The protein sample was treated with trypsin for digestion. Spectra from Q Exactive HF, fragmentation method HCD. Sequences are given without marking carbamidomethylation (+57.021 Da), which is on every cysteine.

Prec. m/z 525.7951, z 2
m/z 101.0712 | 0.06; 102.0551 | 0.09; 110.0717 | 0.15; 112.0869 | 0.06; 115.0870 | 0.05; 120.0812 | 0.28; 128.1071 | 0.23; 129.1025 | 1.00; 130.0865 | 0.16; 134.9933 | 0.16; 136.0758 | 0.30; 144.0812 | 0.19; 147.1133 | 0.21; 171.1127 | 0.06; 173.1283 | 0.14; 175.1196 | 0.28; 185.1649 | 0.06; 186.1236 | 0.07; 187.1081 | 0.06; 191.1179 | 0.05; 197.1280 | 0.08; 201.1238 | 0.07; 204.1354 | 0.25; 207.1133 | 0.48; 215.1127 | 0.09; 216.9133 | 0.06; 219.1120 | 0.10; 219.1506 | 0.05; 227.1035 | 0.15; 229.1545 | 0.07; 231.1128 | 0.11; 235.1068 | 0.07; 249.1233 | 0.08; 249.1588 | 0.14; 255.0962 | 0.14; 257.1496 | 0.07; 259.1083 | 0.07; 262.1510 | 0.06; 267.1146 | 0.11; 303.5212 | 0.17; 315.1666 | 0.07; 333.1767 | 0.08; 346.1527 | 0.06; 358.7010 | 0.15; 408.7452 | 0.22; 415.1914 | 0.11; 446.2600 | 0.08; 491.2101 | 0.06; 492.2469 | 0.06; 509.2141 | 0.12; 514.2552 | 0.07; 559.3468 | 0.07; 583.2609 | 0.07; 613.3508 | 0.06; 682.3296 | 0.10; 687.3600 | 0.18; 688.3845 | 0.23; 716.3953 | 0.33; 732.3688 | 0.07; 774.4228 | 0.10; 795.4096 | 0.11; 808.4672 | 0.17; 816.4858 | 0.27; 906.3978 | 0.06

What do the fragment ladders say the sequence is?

The precursor appears at m/z 525.7951 with charge 2+; its neutral mass is 1049.576 Da.

Start at 19.018 (water plus a proton) and follow the y series from the C-terminus:
y1 147.1133: +128.0955 = K
y2 204.1354: +57.0221 = G
y3 333.1767: +129.0413 = E
y4 446.2600: +113.0833 = L/I
y5 559.3468: +113.0868 = L/I
y6 688.3845: +129.0377 = E
y7 816.4858: +128.1013 = K
How far from the last y ion to MH+? 234.10 = possibly A + Y, or F + S, or H + P

b series, read from the N-terminus, starting from a proton (1.007):
b2 235.1068: +234.0995 = possibly A + Y, or F + S, or H + P
b4 492.2469: +257.1401 = possibly E + K, or R + T

Together the steps give {234.0995}KELLEGK, with each open stretch written as its mass. Any L could be I.

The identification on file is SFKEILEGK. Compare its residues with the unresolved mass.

234.0995 = SF (calculated 234.100)
Its calculated mass is 1049.576 Da, and the precursor gives 1049.576.

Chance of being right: 0.99
Peak assignments: y1-18 (129.1025), a2 (207.1133), imm F (120.0812), y7 (816.4858), y2 (204.1354), y6 (688.3845), y7(2+) (408.7452), y1 (147.1133), y1-17 (130.0865), imm E (102.0551), y4 (446.2600), y3 (333.1767), y3-18 (315.1666), y2-18 (186.1236), b2 (235.1068), y5 (559.3468), b4 (492.2469), y2-17 (187.1081)